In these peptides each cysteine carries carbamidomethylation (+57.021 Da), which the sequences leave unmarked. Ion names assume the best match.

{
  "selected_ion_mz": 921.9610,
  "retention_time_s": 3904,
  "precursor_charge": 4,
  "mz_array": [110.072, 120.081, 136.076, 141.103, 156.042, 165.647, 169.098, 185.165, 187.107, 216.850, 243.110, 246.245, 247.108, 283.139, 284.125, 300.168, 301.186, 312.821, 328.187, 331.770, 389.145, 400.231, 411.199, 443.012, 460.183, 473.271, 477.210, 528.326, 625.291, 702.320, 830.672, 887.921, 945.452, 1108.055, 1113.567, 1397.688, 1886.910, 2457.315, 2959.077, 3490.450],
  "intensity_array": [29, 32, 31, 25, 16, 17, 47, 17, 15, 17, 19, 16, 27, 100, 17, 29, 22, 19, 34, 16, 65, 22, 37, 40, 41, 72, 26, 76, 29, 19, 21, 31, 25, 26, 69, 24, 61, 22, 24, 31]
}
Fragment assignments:
301.186  y3
528.326  y5
1113.567  y11
1397.688  y13
1886.910  y17
477.210  b4
187.107  y2-NH3
389.145  b3-NH3
460.183  b4-NH3
283.139  internal PAN
328.187  internal DVL
411.199  internal PANQ
625.291  internal PANQVD
110.072  Imm-H
120.081  Imm-F
136.076  Imm-Y
Rank 1: QYNAIEATAPANQVDVLLFNDFHGNVAEDARPGK
How sure: 0.60
Measured neutral mass: 3683.815 Da

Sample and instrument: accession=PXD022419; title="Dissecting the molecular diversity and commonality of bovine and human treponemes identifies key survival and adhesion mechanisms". The peptides come from proteins digested with trypsin. Spectra were acquired on Q Exactive.